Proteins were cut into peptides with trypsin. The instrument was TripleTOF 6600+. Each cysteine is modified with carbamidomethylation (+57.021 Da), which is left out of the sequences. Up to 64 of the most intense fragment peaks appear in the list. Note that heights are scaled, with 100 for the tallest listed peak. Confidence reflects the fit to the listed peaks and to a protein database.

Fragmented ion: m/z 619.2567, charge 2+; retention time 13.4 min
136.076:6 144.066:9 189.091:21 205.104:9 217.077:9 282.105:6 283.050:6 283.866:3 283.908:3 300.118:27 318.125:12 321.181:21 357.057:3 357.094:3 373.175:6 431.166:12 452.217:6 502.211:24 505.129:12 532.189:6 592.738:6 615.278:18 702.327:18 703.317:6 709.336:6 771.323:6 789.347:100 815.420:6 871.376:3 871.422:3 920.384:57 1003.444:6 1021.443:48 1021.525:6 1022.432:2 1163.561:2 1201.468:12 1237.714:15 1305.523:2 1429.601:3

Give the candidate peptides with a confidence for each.
DTTMSSYMSSK (99%)

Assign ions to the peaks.
Y immonium 136.076 | b3-H2O 300.118 | b3 318.125 | y3 321.181 | b4-H2O 431.166 | y4 452.217 | y9-H2O++ 502.211 | y5 615.278 | y7-H2O 771.323 | y7 789.347 | y8 920.384 | y9 1021.443

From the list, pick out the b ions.
b3.